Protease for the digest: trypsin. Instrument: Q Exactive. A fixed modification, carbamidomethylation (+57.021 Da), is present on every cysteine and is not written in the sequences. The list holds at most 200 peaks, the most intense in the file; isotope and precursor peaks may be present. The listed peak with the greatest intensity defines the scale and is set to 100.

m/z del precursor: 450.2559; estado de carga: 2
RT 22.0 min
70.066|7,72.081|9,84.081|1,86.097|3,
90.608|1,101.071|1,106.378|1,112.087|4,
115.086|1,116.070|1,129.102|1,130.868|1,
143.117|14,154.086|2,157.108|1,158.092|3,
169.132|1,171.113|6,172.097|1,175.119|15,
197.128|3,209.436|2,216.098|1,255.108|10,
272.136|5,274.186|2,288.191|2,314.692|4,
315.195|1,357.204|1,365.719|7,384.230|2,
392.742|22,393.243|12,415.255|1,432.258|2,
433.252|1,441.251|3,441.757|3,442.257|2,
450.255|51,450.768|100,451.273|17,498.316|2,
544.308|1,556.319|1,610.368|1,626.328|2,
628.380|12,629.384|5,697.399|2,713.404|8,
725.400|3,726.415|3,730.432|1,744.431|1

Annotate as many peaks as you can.
y1 = 175.119, y2 = 274.186, y4 = 432.258, y6 = 628.380, y6²⁺ = 314.692, y7²⁺ = 392.742, b2 = 272.136, b6 = 626.328, b7 = 725.400, y1-H2O = 157.108, y1-NH3 = 158.092, y6-H2O = 610.368, y7-NH3²⁺ = 384.230, b2-NH3 = 255.108, a7 = 697.399, prec-H2O²⁺ = 441.251, prec²⁺ = 450.255, internal PV-CO = 169.132, internal PV = 197.128, immonium P = 70.066, immonium V = 72.081, immonium R-NH3 = 112.087, y6²⁺+i = 315.195, y7²⁺+i = 393.243, y6+i = 629.384

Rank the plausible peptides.
DRPVTGVR (prob. 98%)